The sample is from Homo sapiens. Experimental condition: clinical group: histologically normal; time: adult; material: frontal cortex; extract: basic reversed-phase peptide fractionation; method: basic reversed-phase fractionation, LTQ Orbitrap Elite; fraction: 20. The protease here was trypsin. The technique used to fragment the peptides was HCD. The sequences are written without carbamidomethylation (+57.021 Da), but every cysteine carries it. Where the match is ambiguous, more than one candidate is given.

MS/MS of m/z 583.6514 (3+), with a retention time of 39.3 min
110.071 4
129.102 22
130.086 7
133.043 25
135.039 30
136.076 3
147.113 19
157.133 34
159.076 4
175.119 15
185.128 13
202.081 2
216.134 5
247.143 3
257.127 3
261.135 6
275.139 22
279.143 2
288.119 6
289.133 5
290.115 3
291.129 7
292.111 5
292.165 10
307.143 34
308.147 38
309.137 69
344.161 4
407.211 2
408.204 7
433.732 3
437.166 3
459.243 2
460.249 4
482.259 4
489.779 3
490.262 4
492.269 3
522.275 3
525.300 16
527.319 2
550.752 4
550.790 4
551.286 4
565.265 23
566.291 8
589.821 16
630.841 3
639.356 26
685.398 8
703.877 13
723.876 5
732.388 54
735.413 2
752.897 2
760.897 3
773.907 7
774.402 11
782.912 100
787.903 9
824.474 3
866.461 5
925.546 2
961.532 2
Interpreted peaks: 175.12 (y1); 685.40 (y7); 489.78 (y9(2+)); 525.30 (y10(2+)); 589.82 (y11(2+)); 639.36 (y12(2+)); 703.88 (y13(2+)); 732.39 (y14(2+)); 782.91 (y15(2+)); 522.28 (y15(3+)); 185.13 (b2); 824.47 (y8-NH3); 961.53 (y9-NH3); 630.84 (y12-NH3(2+)); 723.88 (y14-NH3(2+)); 773.91 (y15-H2O(2+)); 774.40 (y15-NH3(2+)); 157.13 (a2); 159.08 (internal TG); 288.12 (internal TGE); 110.07 (immonium H)
Putative peptide: ALTGEVEAHRGPVSGLR
Probability: 99%
Could also be: none
Modifications: none | Matched intensity: 45% | Bond coverage: 9 of 16